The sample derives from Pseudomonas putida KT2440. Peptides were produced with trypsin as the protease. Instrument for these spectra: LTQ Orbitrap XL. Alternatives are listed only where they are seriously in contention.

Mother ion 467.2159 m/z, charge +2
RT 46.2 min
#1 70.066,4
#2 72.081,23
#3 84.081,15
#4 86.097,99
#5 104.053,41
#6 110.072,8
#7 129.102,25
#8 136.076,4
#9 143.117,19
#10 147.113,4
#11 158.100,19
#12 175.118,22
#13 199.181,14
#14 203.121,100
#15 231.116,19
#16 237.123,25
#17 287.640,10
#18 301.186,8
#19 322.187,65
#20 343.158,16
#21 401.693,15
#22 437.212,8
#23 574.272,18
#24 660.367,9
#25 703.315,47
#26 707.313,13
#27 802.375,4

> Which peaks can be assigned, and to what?
y1 = 175.118; y2 = 322.187; y3 = 437.212; y4 = 574.272; y4^2+ = 287.640; y5 = 703.315; y6 = 802.375; y6^2+ = 401.693; b2 = 231.116; y5-18^2+ = 343.158; a2 = 203.121; imm. V = 72.081; imm. M = 104.053; imm. H = 110.072

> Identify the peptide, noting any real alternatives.
MVEHDFR
Est. probability: 99%

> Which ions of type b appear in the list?
b2.

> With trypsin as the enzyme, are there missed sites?
No site was missed.

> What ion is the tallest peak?
m/z 203.121 is a2: the first 2 residues (MV), charge 1+, minus CO.